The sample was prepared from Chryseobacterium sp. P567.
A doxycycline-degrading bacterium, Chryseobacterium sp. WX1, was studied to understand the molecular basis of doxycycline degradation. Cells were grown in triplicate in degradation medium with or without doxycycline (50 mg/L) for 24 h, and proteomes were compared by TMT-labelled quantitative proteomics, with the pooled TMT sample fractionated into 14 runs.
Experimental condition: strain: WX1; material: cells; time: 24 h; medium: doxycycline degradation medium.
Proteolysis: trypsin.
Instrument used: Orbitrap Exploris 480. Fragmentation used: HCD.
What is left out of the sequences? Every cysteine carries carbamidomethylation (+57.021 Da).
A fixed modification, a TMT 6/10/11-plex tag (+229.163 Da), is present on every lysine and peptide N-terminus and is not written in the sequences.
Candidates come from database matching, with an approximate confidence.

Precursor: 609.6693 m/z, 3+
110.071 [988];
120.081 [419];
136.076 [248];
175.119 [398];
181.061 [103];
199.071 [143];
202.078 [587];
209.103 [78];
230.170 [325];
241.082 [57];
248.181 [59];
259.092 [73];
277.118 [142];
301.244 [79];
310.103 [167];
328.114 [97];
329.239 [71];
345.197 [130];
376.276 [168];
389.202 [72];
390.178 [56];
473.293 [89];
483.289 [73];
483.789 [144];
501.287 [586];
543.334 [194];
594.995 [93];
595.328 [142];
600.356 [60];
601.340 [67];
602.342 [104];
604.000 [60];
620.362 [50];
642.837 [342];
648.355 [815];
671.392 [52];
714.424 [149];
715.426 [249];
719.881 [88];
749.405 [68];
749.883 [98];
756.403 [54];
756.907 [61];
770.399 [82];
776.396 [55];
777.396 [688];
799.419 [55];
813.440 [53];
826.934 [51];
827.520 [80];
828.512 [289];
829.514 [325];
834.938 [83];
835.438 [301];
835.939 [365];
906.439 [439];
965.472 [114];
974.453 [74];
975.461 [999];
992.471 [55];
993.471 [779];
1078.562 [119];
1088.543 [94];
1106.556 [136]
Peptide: unknown
Precursor neutral mass: 1825.986 Da